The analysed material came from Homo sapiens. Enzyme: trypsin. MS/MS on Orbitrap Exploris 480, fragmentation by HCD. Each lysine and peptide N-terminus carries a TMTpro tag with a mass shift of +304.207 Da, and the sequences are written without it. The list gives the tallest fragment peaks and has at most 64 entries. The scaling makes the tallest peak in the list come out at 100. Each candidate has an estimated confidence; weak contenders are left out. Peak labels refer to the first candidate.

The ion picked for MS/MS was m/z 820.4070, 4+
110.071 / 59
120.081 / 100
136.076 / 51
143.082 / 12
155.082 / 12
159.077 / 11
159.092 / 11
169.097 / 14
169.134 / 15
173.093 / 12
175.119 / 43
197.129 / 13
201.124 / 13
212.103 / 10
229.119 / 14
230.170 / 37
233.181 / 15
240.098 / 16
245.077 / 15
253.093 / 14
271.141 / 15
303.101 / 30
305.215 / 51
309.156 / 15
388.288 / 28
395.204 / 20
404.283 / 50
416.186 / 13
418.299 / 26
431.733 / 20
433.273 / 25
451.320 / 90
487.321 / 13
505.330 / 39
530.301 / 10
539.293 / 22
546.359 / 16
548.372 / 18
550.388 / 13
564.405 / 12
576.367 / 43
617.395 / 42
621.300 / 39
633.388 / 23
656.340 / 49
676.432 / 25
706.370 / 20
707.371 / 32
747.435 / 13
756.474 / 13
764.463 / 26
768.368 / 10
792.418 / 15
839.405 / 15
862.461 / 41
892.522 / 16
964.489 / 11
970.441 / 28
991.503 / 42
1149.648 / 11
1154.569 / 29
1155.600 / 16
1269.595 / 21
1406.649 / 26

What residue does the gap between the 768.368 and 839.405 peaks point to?
The peaks are 71.037 apart, matching alanine (A) with residue mass 71.037.

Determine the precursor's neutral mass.
Take the m/z, subtract 1.00728, multiply what remains by 4, and you get 3277.599 Da.

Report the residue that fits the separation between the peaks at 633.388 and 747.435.
Difference 114.047, in line with asparagine (N) (residue mass 114.043).

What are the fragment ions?
imm(H) (110.071); imm(F) (120.081); imm(Y) (136.076); int(AA) (143.082); int(TA-H2O) (155.082); int(TA) (173.093); y1 (175.119); int(EV-CO) (201.124); int(EV) (229.119); int(DE) (245.077); int(HD) (253.093); int(AAQ) (271.141); tag ion (305.215); y3 (395.204); b1 (404.283); b2-H2O (487.321); b2 (505.330); a3 (548.372); b3 (576.367); y5 (621.300); b4 (633.388); b5 (747.435); y6 (768.368); y7 (839.405); b6 (862.461); y8 (970.441); b7 (991.503); y10 (1154.569); y11 (1269.595); y12 (1406.649)

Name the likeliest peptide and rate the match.
* VTAGNDEVEAAAQAAGIHDAIMAFPEGYR - 0.99

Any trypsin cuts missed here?
None present.